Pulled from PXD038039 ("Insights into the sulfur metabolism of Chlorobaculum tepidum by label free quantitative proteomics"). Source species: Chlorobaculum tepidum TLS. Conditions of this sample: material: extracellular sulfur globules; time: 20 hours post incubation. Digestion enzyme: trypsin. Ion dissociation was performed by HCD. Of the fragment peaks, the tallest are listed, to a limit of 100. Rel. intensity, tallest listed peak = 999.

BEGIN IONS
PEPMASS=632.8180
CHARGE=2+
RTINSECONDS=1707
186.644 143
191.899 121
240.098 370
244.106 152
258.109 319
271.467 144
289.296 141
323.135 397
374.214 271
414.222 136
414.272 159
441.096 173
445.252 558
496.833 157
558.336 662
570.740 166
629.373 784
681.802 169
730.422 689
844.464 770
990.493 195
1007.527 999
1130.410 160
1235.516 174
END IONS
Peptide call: EQYNTALAAQR, 99%
Calculated mass: 1263.6208 Da; Precursor mass error: +0.5 ppm; Cleavages seen: 7 of 10; Source protein: Multidrug resistance protein, AcrA/AcrE family (CT1288, Q8KCW9); Precursor neutral mass: 1263.621 Da; Order not fixed by the main ion series: E1-Q2, A9-R11
Peak identities: 1007.527: y9, 629.373: y6, 844.464: y8, 730.422: y7, 558.336: y5, 445.252: y4, 240.098: b2-H2O, 258.109: b2, 374.214: y3, 990.493: y9-NH3, 414.222: y8-NH3++